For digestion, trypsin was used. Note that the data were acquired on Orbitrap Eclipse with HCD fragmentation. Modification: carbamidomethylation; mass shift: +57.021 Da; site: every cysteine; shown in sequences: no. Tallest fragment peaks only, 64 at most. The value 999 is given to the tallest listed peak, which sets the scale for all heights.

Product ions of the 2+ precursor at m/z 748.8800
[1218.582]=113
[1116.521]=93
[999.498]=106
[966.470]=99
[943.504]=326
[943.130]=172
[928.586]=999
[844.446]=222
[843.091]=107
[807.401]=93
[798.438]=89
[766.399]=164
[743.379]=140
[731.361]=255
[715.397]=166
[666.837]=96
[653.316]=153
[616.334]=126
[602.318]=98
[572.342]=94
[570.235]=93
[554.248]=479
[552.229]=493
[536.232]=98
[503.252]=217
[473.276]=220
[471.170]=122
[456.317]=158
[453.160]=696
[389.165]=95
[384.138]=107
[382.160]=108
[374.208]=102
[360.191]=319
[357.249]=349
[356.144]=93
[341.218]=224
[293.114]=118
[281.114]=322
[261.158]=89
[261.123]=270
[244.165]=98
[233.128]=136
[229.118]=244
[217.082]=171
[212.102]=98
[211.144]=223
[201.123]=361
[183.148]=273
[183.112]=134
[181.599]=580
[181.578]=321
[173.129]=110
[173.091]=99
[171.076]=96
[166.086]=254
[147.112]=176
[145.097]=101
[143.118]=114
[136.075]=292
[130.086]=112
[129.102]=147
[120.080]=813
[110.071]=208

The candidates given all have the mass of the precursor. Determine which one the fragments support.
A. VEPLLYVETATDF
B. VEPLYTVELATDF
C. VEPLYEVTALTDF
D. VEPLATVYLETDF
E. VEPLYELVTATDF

Option E. Compare the matched b and y ions: 7 for A, 5 for B, 7 for C, 4 for D and 11 for E.

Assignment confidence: confident
Peak identities:
| m/z | ion |
|---|---|
| 166.086 | y1 |
| 281.114 | y2 |
| 382.160 | y3 |
| 554.248 | y5 |
| 653.316 | y6 |
| 766.399 | y7 |
| 229.118 | b2 |
| 602.318 | b5 |
| 731.361 | b6 |
| 844.446 | b7 |
| 943.504 | b8 |
| 536.232 | y5-H2O |
| 201.123 | a2 |
| 374.208 | int. PLY |
| 389.165 | int. TATD |
| 503.252 | int. EPLY |
| 616.334 | int. PLYEL |
| 120.080 | Imm-F |
| 136.075 | Imm-Y |